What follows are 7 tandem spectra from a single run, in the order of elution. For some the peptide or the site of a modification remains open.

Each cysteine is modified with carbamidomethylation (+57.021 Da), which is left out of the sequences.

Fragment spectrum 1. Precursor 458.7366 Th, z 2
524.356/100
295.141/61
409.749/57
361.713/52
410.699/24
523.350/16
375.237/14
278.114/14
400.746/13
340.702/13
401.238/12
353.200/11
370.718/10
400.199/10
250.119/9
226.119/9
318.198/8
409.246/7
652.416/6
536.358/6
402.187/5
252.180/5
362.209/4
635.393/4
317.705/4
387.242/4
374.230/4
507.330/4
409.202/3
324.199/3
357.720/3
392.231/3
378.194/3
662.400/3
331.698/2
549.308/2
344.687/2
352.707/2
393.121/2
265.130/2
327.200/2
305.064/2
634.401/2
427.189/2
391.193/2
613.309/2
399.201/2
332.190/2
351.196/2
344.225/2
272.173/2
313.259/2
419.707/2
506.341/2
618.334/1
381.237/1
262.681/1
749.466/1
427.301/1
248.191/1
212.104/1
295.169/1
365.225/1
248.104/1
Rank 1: S[Phospho]PQPNK[Label:2H(4)]R[Label:13C(6)]
Probability: 0.99
Calculated mass: 915.4573 Da
Measured neutral mass: 915.459 Da
Residues whose order the peaks leave open: K6-R7
Annotated peaks:
* 212.104 = internal-PN
* 226.119 = internal-PQ
* 262.681 = y4++
* 295.141 = b3-H3PO4
* 313.259 = y2
* 318.198 = y5-NH3++
* 344.225 = internal-PNK[Label:2H(4)]
* 375.237 = y6++
* 393.121 = b3
* 409.749 = precursor-H3PO4++
* 427.301 = y3
* 506.341 = y4-H2O
* 507.330 = y4-NH3
* 524.356 = y4
* 635.393 = y5-NH3
* 652.416 = y5
* 749.466 = y6

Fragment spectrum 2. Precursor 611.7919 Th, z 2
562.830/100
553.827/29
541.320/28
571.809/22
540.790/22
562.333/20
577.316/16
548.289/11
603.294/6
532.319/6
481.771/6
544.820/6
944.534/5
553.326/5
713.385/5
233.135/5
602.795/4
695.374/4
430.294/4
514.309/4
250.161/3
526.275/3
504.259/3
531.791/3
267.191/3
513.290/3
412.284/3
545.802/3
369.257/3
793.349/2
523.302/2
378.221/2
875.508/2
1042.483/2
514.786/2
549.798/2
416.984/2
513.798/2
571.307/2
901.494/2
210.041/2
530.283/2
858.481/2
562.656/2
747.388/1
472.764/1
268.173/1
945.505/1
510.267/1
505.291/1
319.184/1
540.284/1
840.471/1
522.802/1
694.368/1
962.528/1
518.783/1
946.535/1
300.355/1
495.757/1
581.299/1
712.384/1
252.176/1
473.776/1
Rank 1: TNR[Label:13C(6)]TS[Phospho]PNNAR[Label:13C(6)]
Probability: 0.40
Measured neutral mass: 1221.569 Da
Annotated peaks:
* 252.176 = y2
* 378.221 = b3
* 548.289 = b5-H3PO4
* 577.316 = y5
* 602.795 = precursor-H2O++
* 603.294 = precursor-H2O++ isotope
* 747.388 = y7-H3PO4

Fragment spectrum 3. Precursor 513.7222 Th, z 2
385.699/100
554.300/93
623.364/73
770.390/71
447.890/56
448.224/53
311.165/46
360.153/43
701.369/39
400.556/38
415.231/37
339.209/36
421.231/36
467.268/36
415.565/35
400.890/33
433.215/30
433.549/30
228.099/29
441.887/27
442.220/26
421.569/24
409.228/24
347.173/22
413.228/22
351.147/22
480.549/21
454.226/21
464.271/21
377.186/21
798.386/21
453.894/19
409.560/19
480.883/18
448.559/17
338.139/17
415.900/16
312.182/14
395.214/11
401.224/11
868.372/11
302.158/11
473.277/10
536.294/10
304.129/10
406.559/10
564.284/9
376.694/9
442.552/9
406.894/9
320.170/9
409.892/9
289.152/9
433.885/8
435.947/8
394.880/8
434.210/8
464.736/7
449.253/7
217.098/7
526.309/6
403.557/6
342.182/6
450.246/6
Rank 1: SAS[Phospho]FSQGTR[Label:13C(6)]
Probability: 0.98
Calculated mass: 1025.4275 Da
Measured neutral mass: 1025.430 Da
Residues whose order the peaks leave open: S1-A2, G7-R9
Annotated peaks:
* 228.099 = b3-H3PO4
* 339.209 = y3
* 342.182 = y6-H2O++
* 385.699 = y7-H3PO4++
* 449.253 = y4-H2O
* 450.246 = y4-NH3
* 464.736 = precursor-H3PO4++
* 467.268 = y4
* 536.294 = y5-H2O
* 554.300 = y5
* 701.369 = y6
* 770.390 = y7-H3PO4
* 868.372 = y7

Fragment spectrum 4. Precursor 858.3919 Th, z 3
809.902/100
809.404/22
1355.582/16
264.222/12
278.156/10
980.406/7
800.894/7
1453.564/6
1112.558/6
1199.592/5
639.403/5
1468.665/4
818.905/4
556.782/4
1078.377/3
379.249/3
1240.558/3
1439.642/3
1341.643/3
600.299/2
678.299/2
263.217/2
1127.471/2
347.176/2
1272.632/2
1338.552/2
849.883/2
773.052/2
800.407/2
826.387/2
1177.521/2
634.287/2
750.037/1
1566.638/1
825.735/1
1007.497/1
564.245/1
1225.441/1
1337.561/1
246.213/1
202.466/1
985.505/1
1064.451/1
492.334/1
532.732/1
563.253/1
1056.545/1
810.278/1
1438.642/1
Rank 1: SAS[Phospho]PHDVDLCLVSPCEFEHR[Label:13C(6)]K[Label:2H(4)]
Probability: 0.55
Alternative assignments: S[Phospho]ASPHDVDLCLVSPCEFEHR[Label:13C(6)]K[Label:2H(4)] (confidence 0.35)
Measured neutral mass: 2572.154 Da
Annotated peaks, assuming the first:
* 532.732 = b10-H3PO4++
* 556.782 = y8++
* 600.299 = y9++
* 750.037 = y18+++
* 825.735 = precursor-H3PO4+++
* 1007.497 = y16++
* 1064.451 = b10-H3PO4
* 1112.558 = y8
* 1199.592 = y9

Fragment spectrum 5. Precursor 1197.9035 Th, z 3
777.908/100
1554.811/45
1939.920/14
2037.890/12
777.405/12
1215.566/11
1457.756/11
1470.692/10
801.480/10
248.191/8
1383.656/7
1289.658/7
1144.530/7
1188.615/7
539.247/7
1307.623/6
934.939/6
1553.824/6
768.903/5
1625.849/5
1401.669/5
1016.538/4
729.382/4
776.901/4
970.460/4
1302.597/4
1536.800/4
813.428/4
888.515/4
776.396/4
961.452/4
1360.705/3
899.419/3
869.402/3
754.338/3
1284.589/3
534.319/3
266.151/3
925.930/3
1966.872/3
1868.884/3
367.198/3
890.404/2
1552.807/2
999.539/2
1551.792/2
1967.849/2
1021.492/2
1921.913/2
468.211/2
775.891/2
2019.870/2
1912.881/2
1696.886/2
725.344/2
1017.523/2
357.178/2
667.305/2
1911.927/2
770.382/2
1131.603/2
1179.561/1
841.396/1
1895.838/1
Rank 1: TSSVVEEHFQASVS[Phospho]PTEAAPPATGDQSPGLGTQPK[Label:2H(4)]
Probability: 0.95
Calculated mass: 3590.6716 Da
Measured neutral mass: 3590.689 Da
Residues whose order the peaks leave open: T1-H8, F9-Q10, S14-E17, D25-Q26, P28-L30, G31-Q33, P34-K35
Annotated peaks:
* 248.191 = y2
* 266.151 = internal-APP
* 357.178 = b4-H2O
* 367.198 = internal-PPAT
* 534.319 = y5
* 539.247 = internal-PPATGD
* 729.382 = y15++
* 768.903 = y16-H2O++
* 777.908 = y16++
* 801.480 = y8
* 813.428 = y17++
* 869.402 = b8
* 888.515 = y9
* 899.419 = b17-H3PO4++
* 934.939 = b18-H3PO4++
* 970.460 = b19-H3PO4++
* 999.539 = y10-NH3
* 1131.603 = y11
* 1144.530 = b10
* 1188.615 = y12
* 1215.566 = b11
* 1284.589 = b12-H2O
* 1289.658 = y13
* 1302.597 = b12
* 1360.705 = y14
* 1383.656 = b13-H2O
* 1401.669 = b13
* 1457.756 = y15
* 1470.692 = b14-H3PO4
* 1536.800 = y16-H2O
* 1554.811 = y16
* 1625.849 = y17
* 1696.886 = y18
* 1868.884 = b18-H3PO4
* 1939.920 = b19-H3PO4
* 2019.870 = b19-H2O
* 2037.890 = b19

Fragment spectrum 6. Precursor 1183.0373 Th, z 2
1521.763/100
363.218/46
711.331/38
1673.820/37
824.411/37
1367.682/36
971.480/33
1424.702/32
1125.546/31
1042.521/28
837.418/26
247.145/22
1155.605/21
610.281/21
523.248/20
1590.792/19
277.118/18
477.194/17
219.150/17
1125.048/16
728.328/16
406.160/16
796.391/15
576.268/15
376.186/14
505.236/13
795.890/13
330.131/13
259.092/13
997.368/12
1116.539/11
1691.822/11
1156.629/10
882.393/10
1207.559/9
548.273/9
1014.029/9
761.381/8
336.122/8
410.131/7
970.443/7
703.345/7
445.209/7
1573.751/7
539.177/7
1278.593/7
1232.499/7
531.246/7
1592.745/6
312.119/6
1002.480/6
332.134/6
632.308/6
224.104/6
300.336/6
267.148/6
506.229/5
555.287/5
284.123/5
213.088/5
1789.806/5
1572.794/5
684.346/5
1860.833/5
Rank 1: VFEEATS[Phospho]PGPDLAFLTSCPDK[Label:2H(4)]
Probability: 0.98
Calculated mass: 2364.0535 Da
Measured neutral mass: 2364.060 Da
Residues whose order the peaks leave open: V1-F2, T6-S7, P10-D11, P19-K21
Annotated peaks:
* 213.088 = internal-PD
* 219.150 = a2
* 247.145 = b2
* 259.092 = internal-EE
* 277.118 = internal-FE
* 312.119 = internal-EEA-H2O
* 330.131 = internal-EEA
* 363.218 = y3
* 376.186 = b3
* 406.160 = internal-FEE
* 505.236 = b4
* 506.229 = y4-NH3
* 523.248 = y4
* 548.273 = a5
* 576.268 = b5
* 610.281 = y5
* 684.346 = y12++
* 711.331 = y6
* 761.381 = y14++
* 795.890 = y15-H3PO4++
* 796.391 = y15-H3PO4++ isotope
* 824.411 = y7
* 971.480 = y8
* 1042.521 = y9
* 1155.605 = y10
* 1367.682 = y12
* 1424.702 = y13
* 1521.763 = y14
* 1590.792 = y15-H3PO4
* 1691.822 = y16-H3PO4
* 1789.806 = y16
* 1860.833 = y17

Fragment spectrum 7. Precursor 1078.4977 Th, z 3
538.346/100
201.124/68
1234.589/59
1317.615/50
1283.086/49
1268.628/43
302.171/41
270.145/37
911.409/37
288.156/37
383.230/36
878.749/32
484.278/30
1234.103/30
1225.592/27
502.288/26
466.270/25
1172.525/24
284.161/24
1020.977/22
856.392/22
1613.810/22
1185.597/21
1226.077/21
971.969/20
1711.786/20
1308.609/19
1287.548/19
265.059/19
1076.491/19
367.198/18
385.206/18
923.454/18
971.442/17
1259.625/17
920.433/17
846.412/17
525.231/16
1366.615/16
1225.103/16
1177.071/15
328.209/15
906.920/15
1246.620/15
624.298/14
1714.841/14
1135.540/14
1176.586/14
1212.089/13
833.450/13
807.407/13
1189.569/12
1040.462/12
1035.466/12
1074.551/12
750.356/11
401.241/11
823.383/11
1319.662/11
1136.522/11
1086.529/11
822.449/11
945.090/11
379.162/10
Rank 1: TVSLTPS[Phospho]PTTQVETPDLVDHDNTS[Phospho]PLFR[Label:13C(6)]
Probability: 0.90
Alternative assignments: TVSLTPS[Phospho]PTTQVETPDLVDHDNT[Phospho]SPLFR[Label:13C(6)] (confidence 0.05)
Calculated mass: 3232.4674 Da
Measured neutral mass: 3232.471 Da
Residues whose order the peaks leave open: T1-V2, P6-S7, P8-T9, T10-Q11, P15-D16, L17-V18, N22-S24, P25-L26, F27-R28
Annotated peaks, assuming the first:
* 201.124 = b2
* 265.059 = internal-PS[Phospho]
* 270.145 = b3-H2O
* 284.161 = internal-SLT-H2O
* 288.156 = b3
* 302.171 = internal-SLT
* 328.209 = y2
* 383.230 = b4-H2O
* 401.241 = b4
* 484.278 = b5-H2O
* 502.288 = b5
* 538.346 = y4
* 750.356 = y12++
* 807.407 = y14-H3PO4++
* 856.392 = y14++
* 906.920 = y15++
* 920.433 = y7
* 971.442 = y16++
* 1020.977 = y17++
* 1035.466 = y8
* 1074.551 = y9-H3PO4
* 1076.491 = y18-NH3++
* 1135.540 = y19++
* 1172.525 = y9
* 1185.597 = y21-H3PO4++
* 1189.569 = y10-H3PO4
* 1226.077 = y21-NH3++
* 1234.589 = y21++
* 1287.548 = y10
* 1317.615 = y23-H3PO4++
* 1366.615 = y23++
* 1613.810 = y14-H3PO4
* 1711.786 = y14
* 1714.841 = y15-H3PO4

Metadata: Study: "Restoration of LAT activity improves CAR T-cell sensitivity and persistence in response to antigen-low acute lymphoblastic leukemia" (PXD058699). Species of origin: Homo sapiens. Sample details: strain: Jurkat (CD22BBz CAR clone) co-incubated with NALM6; material: cells; time: 15 min co-incubation; extract: phosphopeptides (TiO2 and Fe-NTA enrichment); fraction: high pH fraction 11. Enzyme: trypsin. Data were collected with HCD fragmentation on Q Exactive HF-X.